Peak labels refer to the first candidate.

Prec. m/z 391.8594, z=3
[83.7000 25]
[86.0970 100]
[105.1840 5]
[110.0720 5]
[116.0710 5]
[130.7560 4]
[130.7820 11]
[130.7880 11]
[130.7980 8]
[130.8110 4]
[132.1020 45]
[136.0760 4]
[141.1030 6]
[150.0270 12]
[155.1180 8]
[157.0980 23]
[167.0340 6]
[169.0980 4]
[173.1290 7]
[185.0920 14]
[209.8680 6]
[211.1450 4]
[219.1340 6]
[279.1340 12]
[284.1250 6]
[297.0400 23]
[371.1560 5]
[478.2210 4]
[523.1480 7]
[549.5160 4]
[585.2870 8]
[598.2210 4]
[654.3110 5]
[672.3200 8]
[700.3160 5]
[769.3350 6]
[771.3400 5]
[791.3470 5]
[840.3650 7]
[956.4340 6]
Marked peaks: 86.0970 = imm. L/I | 110.0720 = imm. H | 132.1020 = y1 | 136.0760 = imm. Y | 141.1030 = int(PA-CO) | 157.0980 = a2 | 169.0980 = int(PA) | 185.0920 = b2 | 219.1340 = y2 | 284.1250 = int(PAD) | 371.1560 = b4 | 478.2210 = b9++
Proposed peptides: {"SPADHRGYASL": "probable, 90%"}
Calculated monoisotopic mass: 1172.5574 Da
Cleavages seen: 4 of 10
Source protein: Transcription factor SOX-4 (SOX4, Q06945)
Measured neutral mass: 1172.556 Da
Stretches of unproven order: S1-P2, A3-D4, H5-A9

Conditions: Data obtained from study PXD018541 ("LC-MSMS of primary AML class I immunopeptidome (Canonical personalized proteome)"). Sample origin: Homo sapiens. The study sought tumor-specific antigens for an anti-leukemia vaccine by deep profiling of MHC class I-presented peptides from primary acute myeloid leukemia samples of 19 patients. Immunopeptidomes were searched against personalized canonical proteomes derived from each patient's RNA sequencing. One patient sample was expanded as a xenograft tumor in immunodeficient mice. Recorded for this sample: material: leukemic blasts; clinical group: acute myeloid leukemia; extract: MHC class I peptides. Which protease was used? None; the peptides were measured undigested. Mass spectrometer: Q Exactive HF.